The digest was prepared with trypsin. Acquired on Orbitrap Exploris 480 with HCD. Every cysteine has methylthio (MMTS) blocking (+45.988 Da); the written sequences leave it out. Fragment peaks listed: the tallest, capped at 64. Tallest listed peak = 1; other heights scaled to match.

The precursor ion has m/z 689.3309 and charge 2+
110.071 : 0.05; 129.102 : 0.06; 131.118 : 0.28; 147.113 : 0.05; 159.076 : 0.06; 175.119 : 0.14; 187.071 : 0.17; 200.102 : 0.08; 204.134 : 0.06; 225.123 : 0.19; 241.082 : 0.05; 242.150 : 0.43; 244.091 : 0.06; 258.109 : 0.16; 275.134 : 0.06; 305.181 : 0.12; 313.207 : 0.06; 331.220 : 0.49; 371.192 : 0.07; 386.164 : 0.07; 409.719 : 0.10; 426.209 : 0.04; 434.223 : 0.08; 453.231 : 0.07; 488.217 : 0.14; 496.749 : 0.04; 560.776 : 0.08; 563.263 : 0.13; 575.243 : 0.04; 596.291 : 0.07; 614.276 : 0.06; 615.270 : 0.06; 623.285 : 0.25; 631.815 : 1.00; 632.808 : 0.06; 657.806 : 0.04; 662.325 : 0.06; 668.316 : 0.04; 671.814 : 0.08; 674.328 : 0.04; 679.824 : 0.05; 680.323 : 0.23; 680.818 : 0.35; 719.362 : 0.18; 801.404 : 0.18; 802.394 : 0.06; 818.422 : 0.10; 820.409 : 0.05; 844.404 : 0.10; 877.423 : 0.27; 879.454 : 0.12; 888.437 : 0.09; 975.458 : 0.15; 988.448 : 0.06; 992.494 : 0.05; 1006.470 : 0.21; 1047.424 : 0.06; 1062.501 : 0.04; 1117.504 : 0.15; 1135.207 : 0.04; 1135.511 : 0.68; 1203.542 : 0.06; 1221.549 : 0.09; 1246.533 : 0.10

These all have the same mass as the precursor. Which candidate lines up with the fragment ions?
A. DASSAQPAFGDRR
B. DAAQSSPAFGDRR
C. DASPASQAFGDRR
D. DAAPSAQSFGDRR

B. The matched b and y ions number 9 for A, 15 for B, 7 for C and 9 for D.

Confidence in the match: very high
Peak labels: y1 +R at 175.119 | y2 +R at 331.220 | y7 at 818.422 | y7^2 at 409.719 | y8^2 +S at 453.231 | y9 +S at 992.494 | y9^2 at 496.749 | y10^2 +Q at 560.776 | y11^2 +A at 596.291 | y12^2 +A at 631.815 | b2 +DA at 187.071 | b3 +A at 258.109 | b4 +Q at 386.164 | b11 at 1047.424 | b12 +R at 1203.542 | y2-H2O at 313.207 | y7-NH3 at 801.404 | y8-NH3 at 888.437 | y9-NH3 at 975.458 | a2 at 159.076 | parent-H2O^2 at 680.323 | parent-NH3^2 at 680.818 | int AQ at 200.102 | int PAFGD at 488.217